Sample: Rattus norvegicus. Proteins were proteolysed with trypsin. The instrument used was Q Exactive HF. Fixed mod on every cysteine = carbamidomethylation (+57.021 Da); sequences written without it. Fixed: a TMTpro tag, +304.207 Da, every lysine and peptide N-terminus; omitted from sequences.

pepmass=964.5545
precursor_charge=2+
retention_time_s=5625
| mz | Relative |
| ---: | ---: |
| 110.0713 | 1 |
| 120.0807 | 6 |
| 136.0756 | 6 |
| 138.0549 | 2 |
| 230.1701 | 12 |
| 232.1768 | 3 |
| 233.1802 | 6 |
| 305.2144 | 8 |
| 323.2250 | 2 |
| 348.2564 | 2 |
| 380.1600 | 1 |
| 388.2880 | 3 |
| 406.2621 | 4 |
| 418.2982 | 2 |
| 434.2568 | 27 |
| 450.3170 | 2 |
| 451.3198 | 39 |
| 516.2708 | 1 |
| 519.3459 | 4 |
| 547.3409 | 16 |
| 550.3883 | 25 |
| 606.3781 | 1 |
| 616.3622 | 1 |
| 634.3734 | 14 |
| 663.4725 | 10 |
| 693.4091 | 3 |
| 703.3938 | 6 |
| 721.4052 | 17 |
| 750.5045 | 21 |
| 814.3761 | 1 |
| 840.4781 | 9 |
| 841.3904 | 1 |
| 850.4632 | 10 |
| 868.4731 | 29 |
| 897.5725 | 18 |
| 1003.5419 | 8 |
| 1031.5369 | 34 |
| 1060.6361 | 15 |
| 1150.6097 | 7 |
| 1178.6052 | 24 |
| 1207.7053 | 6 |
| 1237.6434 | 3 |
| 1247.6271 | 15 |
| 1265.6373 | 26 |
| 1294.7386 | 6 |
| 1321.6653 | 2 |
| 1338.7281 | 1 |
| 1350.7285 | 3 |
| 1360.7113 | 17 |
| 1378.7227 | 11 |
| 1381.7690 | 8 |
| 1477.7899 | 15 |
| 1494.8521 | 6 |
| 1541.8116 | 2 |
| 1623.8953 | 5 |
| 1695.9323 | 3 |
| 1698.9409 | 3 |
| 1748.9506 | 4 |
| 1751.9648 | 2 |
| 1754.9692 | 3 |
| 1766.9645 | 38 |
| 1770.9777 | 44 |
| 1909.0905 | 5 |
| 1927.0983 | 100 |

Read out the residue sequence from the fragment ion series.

Precursor record: m/z 964.5545 | charge 2+ | neutral mass 1927.094 Da.

From the C-terminus, the y series, with water plus one proton (19.018) as its origin:
y1 451.3198: +432.3020 = K(+304.21)
y2 550.3883: +99.0685 = V
y3 663.4725: +113.0842 = L/I
y4 750.5045: +87.0320 = S
y5 897.5725: +147.0680 = F
y6 1060.6361: +163.0636 = Y
y7 1207.7053: +147.0692 = F
y8 1294.7386: +87.0333 = S
y9 1381.7690: +87.0304 = S
y10 1494.8521: +113.0831 = L/I
Mass difference, last y ion to MH+: 433.25 = E with the terminal +304.21

The b series is read from the N-terminus and starts from a proton (1.007):
b1 434.2568: +433.2495 = E with the terminal +304.21
b2 547.3409: +113.0841 = L/I
b3 634.3734: +87.0325 = S
b4 721.4052: +87.0318 = S
b5 868.4731: +147.0679 = F
b6 1031.5369: +163.0638 = Y
b7 1178.6052: +147.0683 = F
b8 1265.6373: +87.0321 = S
b9 1378.7227: +113.0854 = L/I
b10 1477.7899: +99.0672 = V
The last b ion falls 432.30 short of MH+ minus water, which corresponds to K(+304.21)

Assigned peptide ELSSFYFSIVK, theoretical mass 1927.095 Da. Note that the steps do not separate L from I.

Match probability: 99%
Fragment assignments:
mz,ion
451.3198,y1
1031.5369,b6
868.4731,b5
434.2568,b1
1265.6373,b8
550.3883,y2
1178.6052,b7
750.5045,y4
897.5725,y5
1360.7113,b9-H2O
721.4052,b4
547.3409,b2
1477.7899,b10
1247.6271,b8-H2O
1060.6361,y6
634.3734,b3
1378.7227,b9
850.4632,b5-H2O
663.4725,y3
840.4781,a5
1003.5419,a6
1381.7690,y9
305.2144,cleaved tag
1150.6097,a7
136.0756,immonium Y
120.0807,immonium F
1207.7053,y7
1494.8521,y10
1294.7386,y8
703.3938,b4-H2O
406.2621,a1
519.3459,a2
1350.7285,a9
693.4091,a4
1237.6434,a8
616.3622,b3-H2O
606.3781,a3